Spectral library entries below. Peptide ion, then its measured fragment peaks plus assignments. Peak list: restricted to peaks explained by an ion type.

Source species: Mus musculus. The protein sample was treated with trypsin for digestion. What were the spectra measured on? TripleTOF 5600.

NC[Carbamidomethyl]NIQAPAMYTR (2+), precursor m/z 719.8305
258.057 163 b2-17
275.084 560 b2
276.171 172 y2
389.134 457 b3
474.212 261 a4
502.205 362 b4
630.278 98 b5
701.306 326 b6
738.362 999 y6
809.388 931 y7
919.447 131 y8-18
937.466 997 y8
1050.521 557 y9
1147.567 107 y10-17
1164.592 619 y10
Reliability: firm, 99%

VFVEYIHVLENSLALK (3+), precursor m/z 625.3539
110.074 41 immonium H
120.083 201 immonium F
136.078 37 immonium Y
147.114 28 y1
209.143 35 internal HV-28
219.152 477 a2
237.135 35 internal HV
247.147 263 b2
251.152 27 internal IH
260.200 41 y2
346.221 24 b3
414.216 55 internal YIH
444.327 21 y4
475.257 28 b4
479.264 24 internal HVLE
531.349 21 y5
645.400 34 y6
764.908 74 y13^2+
774.437 44 y7
887.519 89 y8
887.993 148 y15^2+
986.587 74 y9
1123.655 97 y10
1236.744 48 y11
1399.816 78 y12
1510.837 51 y13-18
1528.850 248 y13
1627.916 999 y14
1874.055 664 prec
Reliability: firm, 99%